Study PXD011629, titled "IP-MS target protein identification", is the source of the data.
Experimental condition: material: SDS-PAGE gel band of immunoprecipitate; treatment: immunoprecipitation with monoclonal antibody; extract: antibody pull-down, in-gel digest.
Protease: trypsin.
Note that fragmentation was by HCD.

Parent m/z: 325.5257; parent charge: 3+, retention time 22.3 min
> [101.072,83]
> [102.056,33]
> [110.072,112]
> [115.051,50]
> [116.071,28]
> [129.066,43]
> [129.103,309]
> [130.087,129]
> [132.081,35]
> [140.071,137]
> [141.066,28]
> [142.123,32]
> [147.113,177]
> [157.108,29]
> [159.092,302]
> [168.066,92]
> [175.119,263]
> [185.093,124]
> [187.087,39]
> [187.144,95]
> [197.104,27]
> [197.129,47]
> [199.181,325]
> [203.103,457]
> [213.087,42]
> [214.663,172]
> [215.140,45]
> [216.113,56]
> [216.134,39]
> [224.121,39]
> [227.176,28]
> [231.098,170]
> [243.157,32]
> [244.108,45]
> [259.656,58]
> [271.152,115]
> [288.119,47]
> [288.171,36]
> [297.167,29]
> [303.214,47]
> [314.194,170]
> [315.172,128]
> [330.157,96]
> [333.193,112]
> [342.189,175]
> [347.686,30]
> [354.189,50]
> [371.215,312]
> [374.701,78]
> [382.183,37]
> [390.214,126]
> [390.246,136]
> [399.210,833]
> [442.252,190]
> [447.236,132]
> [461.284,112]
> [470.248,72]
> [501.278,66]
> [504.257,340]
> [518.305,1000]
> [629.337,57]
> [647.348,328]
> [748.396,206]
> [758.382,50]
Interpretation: LITEGASKR (near certain, 99%)
Modified residues: none
Chemical formula: C41H75N13O14
Calculated monoisotopic mass: 973.5556 Da
Matched intensity: 33%
Bonds covered: 7 of 8
From protein: Isocitrate dehydrogenase [NAD] subunit alpha, mitochondrial (IDH3A, P50213)
Explained peaks: 102.056 -> imm. E, 157.108 -> y1-H2O+, 175.119 -> y1+, 199.181 -> a2+, 227.176 -> b2+, 259.656 -> y5++, 288.119 -> TEG internal, 303.214 -> y2+, 315.172 -> y6-H2O++, 374.701 -> y7++, 390.246 -> y3+, 461.284 -> y4+, 501.278 -> y5-NH3+, 518.305 -> y5+, 629.337 -> y6-H2O+, 647.348 -> y6+, 748.396 -> y7+